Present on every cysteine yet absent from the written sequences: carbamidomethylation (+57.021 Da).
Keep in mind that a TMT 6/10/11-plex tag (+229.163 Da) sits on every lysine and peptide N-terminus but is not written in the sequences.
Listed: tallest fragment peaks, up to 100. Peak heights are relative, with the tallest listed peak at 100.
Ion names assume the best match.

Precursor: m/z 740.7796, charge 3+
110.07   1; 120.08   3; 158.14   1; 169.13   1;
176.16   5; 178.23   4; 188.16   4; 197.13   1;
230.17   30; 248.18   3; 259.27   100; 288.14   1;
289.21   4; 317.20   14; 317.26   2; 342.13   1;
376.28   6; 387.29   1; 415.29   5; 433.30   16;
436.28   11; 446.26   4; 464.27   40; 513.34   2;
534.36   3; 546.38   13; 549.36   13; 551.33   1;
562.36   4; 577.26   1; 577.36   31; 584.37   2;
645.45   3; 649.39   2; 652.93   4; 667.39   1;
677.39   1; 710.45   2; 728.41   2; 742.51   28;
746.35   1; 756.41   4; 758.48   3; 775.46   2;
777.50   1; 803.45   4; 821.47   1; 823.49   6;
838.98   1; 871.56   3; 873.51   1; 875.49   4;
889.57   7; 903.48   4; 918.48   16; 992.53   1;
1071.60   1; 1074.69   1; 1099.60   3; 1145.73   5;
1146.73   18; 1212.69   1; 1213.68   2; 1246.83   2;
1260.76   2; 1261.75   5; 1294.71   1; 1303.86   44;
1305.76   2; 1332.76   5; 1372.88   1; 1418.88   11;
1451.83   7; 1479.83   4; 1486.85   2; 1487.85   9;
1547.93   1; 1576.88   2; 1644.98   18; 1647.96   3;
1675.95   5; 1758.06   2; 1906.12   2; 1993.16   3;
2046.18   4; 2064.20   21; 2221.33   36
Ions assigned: 376.28 y1 +K; 433.30 y2 +G; 546.38 y3 +I; 645.45 y4 +V; 742.51 y5 +P; 889.57 y6 +F; 1246.83 y7 +K; 1303.86 y8 +G; 317.20 b1 +S; 464.27 b2 +F; 577.36 b3 +I; 803.45 b5 +PE; 415.29 y2-H2O; 446.26 b2-H2O; 289.21 a1; 436.28 a2; 549.36 a3; 775.46 a5; 562.36 internal GKF; 120.08 immonium F; 230.17 intact tag
Call: SFIPENGKFPVIGK
Chance of being right: 0.99
Modified residues: only the fixed ones
Elemental formula: C97[13C]12H173N20[15N]3O25
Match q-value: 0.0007
Source protein: Putative RNA methyltransferase YpsC (ypsC, P50840)
Protein's organism: Bacillus subtilis
Precursor neutral mass: 2219.317 Da

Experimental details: The sample comes from Bacillus subtilis PY79. Sample details: strain: PY79; material: mature spores; extract: high pH reversed-phase peptide fraction; fraction: 7. Digest: trypsin. Which instrument? Orbitrap Fusion.